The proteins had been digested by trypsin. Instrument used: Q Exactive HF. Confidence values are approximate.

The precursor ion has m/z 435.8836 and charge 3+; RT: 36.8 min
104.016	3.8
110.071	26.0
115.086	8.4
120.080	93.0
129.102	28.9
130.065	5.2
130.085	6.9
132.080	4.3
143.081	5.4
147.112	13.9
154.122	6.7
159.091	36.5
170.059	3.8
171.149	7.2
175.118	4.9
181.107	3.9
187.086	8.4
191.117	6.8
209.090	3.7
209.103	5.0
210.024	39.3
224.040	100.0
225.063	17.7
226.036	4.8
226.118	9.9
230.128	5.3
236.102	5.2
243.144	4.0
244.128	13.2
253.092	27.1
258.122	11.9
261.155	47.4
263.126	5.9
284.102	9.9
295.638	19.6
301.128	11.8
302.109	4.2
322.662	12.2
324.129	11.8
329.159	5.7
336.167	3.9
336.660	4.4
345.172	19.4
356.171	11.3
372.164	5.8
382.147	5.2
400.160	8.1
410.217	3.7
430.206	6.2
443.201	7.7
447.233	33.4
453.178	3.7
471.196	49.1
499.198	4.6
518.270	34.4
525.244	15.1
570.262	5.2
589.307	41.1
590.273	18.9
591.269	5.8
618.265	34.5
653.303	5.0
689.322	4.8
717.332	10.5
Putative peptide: FAHDFVAAWNK (secure, 99%)
PTMs: none | Error: -0.9 ppm | Matched intensity: 64% | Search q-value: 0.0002 | Neutral mass: 1304.629 Da | Residues the ladder does not order: F1-H3
Peak annotations:
- 110.07: imm. H
- 115.09: internal AA-CO
- 120.08: imm. F
- 129.10: y(1)-H2O
- 130.09: y(1)-NH3
- 143.08: internal AA
- 147.11: y(1)
- 159.09: imm. W
- 181.11: internal AH-CO
- 191.12: a(2)
- 209.10: internal AH
- 230.13: internal AW-CO
- 236.10: b(4)++
- 243.14: y(2)-H2O
- 244.13: y(2)-NH3
- 253.09: internal HD
- 258.12: internal AW
- 261.16: y(2)
- 301.13: internal WN
- 324.13: internal AHD
- 329.16: internal AAW
- 356.17: b(3)
- 372.16: internal AWN
- 400.16: internal HDF
- 430.21: b(8)++
- 443.20: a(4)
- 447.23: y(3)
- 471.20: b(4)
- 518.27: y(4)
- 589.31: y(5)
- 590.27: a(5)
- 618.27: b(5)
- 717.33: b(6)